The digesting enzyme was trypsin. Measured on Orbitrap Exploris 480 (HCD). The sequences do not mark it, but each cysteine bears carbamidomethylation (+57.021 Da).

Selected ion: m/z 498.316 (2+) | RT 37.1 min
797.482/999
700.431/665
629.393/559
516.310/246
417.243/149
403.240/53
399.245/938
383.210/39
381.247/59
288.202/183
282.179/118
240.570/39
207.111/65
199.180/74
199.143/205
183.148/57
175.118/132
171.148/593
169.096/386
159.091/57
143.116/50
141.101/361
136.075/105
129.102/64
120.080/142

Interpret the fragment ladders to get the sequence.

From precursor m/z 498.316 and charge 2+, the neutral mass comes to 994.617 Da.

For the y series, read from the C-terminus and start from water plus a proton (19.018):
y1 175.118: +156.100 = R
y2 288.202: +113.084 = L/I
y3 417.243: +129.041 = E
y4 516.310: +99.067 = V
y5 629.393: +113.083 = L/I
y6 700.431: +71.038 = A
y7 797.482: +97.051 = P
Taking the last y ion from MH+ leaves 198.14 = possibly V + V

These singly charged ions give only part of the sequence: <gap 198.14>PALVELR. L stands for leucine or isoleucine, which have the same mass.

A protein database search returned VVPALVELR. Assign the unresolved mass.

198.14 Da is VV, whose residues add up to 198.137.
Its calculated mass is 994.618 Da, and the precursor gives 994.617.

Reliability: confident
Fragment annotation: 141.101 -> internal PA-CO, 169.096 -> internal PA, 171.148 -> a2, 175.118 -> y1, 199.143 -> b2, 282.179 -> internal PAL, 288.202 -> y2, 381.247 -> internal VPAL, 399.245 -> y7++, 417.243 -> y3, 516.310 -> y4, 629.393 -> y5, 700.431 -> y6, 797.482 -> y7